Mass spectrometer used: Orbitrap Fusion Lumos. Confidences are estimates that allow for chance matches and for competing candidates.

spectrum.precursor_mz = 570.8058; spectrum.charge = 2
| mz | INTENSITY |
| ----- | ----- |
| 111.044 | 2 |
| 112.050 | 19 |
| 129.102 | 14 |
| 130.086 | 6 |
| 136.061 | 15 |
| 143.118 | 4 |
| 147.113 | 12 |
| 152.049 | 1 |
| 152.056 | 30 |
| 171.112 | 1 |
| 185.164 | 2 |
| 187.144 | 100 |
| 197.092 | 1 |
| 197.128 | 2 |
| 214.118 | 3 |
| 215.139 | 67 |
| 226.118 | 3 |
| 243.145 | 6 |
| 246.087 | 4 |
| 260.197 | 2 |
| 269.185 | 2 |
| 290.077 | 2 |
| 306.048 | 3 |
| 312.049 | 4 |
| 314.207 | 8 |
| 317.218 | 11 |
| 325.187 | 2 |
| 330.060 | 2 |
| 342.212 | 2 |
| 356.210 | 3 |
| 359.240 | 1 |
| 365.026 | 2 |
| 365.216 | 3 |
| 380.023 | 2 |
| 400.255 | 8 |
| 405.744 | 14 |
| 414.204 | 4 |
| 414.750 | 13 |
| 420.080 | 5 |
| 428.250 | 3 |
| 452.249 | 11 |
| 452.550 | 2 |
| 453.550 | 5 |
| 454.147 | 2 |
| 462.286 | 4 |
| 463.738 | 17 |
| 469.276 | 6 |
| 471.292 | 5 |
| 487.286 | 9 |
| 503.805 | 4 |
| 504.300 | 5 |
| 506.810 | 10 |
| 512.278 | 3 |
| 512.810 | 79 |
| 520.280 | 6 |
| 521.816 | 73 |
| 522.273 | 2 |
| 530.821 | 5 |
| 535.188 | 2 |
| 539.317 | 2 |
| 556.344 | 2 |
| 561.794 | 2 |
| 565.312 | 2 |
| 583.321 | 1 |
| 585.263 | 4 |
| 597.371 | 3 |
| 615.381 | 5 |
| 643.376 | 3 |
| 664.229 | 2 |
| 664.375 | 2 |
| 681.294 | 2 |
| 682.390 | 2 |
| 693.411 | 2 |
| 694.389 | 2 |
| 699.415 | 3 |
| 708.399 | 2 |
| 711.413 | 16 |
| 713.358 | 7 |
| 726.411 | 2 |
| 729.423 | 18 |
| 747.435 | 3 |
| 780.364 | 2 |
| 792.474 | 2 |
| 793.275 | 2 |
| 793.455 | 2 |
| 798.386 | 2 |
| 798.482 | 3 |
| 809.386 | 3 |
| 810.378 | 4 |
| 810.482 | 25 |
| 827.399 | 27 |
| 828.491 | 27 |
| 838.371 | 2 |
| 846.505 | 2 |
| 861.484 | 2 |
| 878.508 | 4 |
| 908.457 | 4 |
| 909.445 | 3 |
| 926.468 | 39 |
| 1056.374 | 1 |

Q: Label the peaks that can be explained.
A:
y1-H2O	129.102
y1-NH3	130.086
int. GL-CO	143.118
y1	147.113
int. GL	171.112
a2	187.144
b2-H2O	197.128
int. VN	214.118
b2	215.139
int. NK	243.145
y2	260.197
b3	314.207
y3	317.218
int. VNK	342.212
y7-H3PO4(2+)	365.216
y4-H3PO4	400.255
y7(2+)	414.204
y8-H3PO4(2+)	414.750
b4	428.250
y8(2+)	463.738
y9-H3PO4(2+)	471.292
y5-H3PO4	487.286
y9(2+)	520.280
precursor-H3PO4(2+)	521.816
b5-NH3	539.317
b5	556.344
precursor-H2O(2+)	561.794
y5	585.263
y6-H3PO4	615.381
b6	643.376
y6	713.358
b7-H3PO4	726.411
y7-H3PO4	729.423
y7-H2O	809.386
y7-NH3	810.378
y7	827.399
y8-H3PO4	828.491
y8-H2O	908.457
y8-NH3	909.445
y8	926.468

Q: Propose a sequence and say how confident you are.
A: TLVNKST[Phospho]GLK
How sure: strong, 90%
Next best: TLVNKS[Phospho]TGLK, very weak, 10%
The doubt is over which residue is modified.

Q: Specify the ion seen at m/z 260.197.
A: m/z 260.197 corresponds to y2, i.e. the last 2 residues (LK), charge 1+.

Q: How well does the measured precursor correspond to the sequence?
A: Error in ppm: +1.7 (calculated m/z 570.8048).

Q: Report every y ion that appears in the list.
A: y1, y2, y3, y5, y6, y7, y8 and y9.